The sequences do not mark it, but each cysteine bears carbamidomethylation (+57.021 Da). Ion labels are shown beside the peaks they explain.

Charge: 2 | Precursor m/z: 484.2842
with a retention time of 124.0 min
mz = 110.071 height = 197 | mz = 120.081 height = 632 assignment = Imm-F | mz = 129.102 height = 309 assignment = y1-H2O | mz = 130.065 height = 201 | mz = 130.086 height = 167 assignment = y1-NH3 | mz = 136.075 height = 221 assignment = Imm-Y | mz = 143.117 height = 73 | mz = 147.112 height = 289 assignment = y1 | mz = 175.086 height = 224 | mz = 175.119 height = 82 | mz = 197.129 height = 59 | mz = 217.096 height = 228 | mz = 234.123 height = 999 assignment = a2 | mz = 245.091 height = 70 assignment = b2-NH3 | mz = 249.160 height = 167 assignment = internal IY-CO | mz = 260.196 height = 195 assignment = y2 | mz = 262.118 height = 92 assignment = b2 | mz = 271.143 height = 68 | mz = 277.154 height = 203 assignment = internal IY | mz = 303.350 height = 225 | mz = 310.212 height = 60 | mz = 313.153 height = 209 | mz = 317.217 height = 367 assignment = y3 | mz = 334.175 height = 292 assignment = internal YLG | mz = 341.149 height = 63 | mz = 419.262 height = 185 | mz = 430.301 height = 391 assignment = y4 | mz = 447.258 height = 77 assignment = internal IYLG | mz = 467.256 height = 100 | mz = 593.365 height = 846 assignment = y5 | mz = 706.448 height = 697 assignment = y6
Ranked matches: {"NFIYLGIK": "99%"}
Elemental formula: C48H74N10O11; Calculated monoisotopic mass: 966.5539 Da; Precursor mass error: -0.0 ppm; Explained intensity: 75%; Cleavages seen: 6 of 7; Measured neutral mass: 966.554 Da; Order not fixed by the main ion series: N1-F2

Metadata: Conditions of this sample: organism: microbial mat metagenome (Epsilon- and Gammaproteobacteria); material: filamentous microbial biofilm; setting: shallow-water marine gas vent, about 3 m depth; extract: total protein, Laemmli buffer and urea, in-gel trypsin digest; method: label-free nanoLC-MS/MS, C18, Q Exactive HF, data-dependent acquisition. Proteolytic enzyme: trypsin.